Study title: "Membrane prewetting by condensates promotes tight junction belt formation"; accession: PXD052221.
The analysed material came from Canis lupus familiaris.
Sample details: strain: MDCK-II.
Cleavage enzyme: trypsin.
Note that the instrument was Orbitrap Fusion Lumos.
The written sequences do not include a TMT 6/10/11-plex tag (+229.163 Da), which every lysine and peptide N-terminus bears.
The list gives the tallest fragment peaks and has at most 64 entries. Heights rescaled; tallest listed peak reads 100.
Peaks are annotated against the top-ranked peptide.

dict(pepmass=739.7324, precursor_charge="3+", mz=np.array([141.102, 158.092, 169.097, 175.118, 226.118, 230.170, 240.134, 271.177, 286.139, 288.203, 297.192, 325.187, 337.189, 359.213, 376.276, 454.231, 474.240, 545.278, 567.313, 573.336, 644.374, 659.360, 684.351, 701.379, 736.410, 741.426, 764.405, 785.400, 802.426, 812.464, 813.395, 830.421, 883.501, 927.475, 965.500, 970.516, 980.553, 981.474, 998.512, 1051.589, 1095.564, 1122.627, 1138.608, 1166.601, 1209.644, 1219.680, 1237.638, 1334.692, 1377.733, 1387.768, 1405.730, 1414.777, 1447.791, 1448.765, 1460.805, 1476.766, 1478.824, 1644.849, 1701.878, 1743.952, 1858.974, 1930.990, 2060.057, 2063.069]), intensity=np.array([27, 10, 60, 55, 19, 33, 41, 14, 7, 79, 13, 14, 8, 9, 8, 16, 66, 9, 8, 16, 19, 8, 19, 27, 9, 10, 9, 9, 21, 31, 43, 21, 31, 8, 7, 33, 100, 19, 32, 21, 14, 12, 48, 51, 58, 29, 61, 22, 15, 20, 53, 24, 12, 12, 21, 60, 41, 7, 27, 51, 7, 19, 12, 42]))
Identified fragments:
int. PA-28 141.102
y1-17 158.092
int. PA 169.097
y1 175.118
int. PAG 226.118
cleaved tag 230.170
int. APA 240.134
y2-17 271.177
int. GVE 286.139
y2 288.203
int. PAGV 325.187
int. PAPA 337.189
b1 359.213
int. PAGVE 454.231
b2 474.240
b3 545.278
int. PAGVEI 567.313
y5 573.336
y6 644.374
b4-17 684.351
b4 701.379
y7 741.426
a5 802.426
y8 812.464
b5-17 813.395
b5 830.421
y9 883.501
b6 927.475
b18^2 965.500
a7 970.516
y10 980.553
b7 998.512
y11 1051.589
b8 1095.564
y12 1122.627
a9 1138.608
b9 1166.601
a10 1209.644
y13 1219.680
b10 1237.638
b11 1334.692
a12 1377.733
y15 1387.768
b12 1405.730
a13 1448.765
b13 1476.766
b15 1644.849
b16 1701.878
y18 1743.952
y19 1858.974
Best match: EDAREPAPAAPAAPAGVEIR
How sure: 99%
Modifications: only the fixed ones
Chemical formula: C93[13C]4H158N27[15N]O31
Theoretical neutral mass: 2216.1752 Da
Precursor mass error: +0.1 ppm
Share of listed intensity explained: 86%
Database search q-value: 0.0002
Protein: Dihydropyrimidinase like 3 (DPYSL3, A0A8I3PFJ6)
Position in protein: 103-122
Species: Canis lupus
Stretches of unproven order: V17-E18